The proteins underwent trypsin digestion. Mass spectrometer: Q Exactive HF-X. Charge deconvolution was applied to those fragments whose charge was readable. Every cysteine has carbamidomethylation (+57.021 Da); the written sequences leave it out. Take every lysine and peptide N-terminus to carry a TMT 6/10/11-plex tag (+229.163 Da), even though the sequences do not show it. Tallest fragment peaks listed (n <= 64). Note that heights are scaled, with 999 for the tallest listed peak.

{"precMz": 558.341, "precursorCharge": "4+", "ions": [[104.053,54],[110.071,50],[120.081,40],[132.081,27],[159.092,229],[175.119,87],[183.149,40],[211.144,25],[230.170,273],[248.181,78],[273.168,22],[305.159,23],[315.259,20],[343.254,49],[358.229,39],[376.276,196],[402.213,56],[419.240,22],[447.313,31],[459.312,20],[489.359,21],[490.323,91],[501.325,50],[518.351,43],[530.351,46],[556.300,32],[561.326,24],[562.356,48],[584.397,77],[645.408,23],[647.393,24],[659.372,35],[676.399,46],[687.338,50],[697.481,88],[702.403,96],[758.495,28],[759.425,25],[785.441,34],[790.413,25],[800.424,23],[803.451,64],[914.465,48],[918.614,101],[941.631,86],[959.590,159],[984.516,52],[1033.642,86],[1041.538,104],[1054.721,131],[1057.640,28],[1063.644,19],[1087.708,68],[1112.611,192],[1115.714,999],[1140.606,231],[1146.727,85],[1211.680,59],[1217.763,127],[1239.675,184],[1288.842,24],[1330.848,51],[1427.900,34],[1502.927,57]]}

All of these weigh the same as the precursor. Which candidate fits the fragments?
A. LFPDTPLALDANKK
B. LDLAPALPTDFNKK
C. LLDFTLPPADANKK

LFPDTPLALDANKK, option A. Matched b and y ions stand at 11 for A, 2 for B and 4 for C.

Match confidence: 99%
What each peak is:
mz,ion
230.170,cleaved tag
376.276,y1+
1217.763,y7+
918.614,y4+
702.403,b4+
490.323,b2+
1033.642,y5+
1146.727,y6+
803.451,b5+
1330.848,y8+
343.254,b1+
120.081,imm F
785.441,b5-H2O+
1427.900,y9+
315.259,a1+